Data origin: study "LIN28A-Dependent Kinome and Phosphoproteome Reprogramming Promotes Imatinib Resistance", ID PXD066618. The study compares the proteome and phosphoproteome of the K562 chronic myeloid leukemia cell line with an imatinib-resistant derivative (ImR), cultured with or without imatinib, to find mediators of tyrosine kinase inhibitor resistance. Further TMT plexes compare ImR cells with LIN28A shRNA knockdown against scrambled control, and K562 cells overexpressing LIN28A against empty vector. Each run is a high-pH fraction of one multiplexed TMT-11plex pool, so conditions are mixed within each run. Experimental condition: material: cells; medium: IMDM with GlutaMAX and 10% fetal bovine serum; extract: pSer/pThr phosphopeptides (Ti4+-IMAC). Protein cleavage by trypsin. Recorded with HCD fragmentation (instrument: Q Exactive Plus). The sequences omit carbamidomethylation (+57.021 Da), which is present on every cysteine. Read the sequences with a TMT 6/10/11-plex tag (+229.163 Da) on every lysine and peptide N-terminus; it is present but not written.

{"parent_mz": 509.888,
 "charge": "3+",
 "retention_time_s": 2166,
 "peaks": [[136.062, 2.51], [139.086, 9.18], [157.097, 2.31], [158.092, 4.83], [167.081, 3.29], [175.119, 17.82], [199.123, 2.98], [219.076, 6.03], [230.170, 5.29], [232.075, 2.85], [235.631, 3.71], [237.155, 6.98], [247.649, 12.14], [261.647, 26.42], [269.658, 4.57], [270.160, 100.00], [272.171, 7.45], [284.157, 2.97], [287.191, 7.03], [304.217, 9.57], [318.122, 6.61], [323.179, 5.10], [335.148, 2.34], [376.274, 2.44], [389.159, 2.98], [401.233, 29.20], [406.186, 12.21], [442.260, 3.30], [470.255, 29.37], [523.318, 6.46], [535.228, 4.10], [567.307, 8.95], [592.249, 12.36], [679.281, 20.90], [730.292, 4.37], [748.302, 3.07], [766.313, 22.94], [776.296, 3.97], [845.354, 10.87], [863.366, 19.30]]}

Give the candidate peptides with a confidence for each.
GNS[Phospho]PPSSGEACR - 99%

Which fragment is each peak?
| m/z | ion |
|---|---|
| 175.12 | y_1 |
| 335.15 | y_2 |
| 406.19 | y_3 |
| 535.23 | y_4 |
| 592.25 | y_5 |
| 679.28 | y_6 |
| 766.31 | y_7 |
| 863.37 | y_8 |
| 287.19 | b_1 |
| 401.23 | b_2 |
| 158.09 | y_1-NH3 |
| 318.12 | y_2-NH3 |
| 389.16 | y_3-NH3 |
| 748.30 | y_7-H2O |
| 845.35 | y_8-H2O |
| 470.26 | b_3-H3PO4 |
| 567.31 | b_4-H3PO4 |
| 232.08 | internal-AC |
| 230.17 | tag ion |

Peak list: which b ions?
b1 and b2.

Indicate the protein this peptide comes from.
N-alpha-acetyltransferase 10 (NAA10, P41227), residues 184 to 195.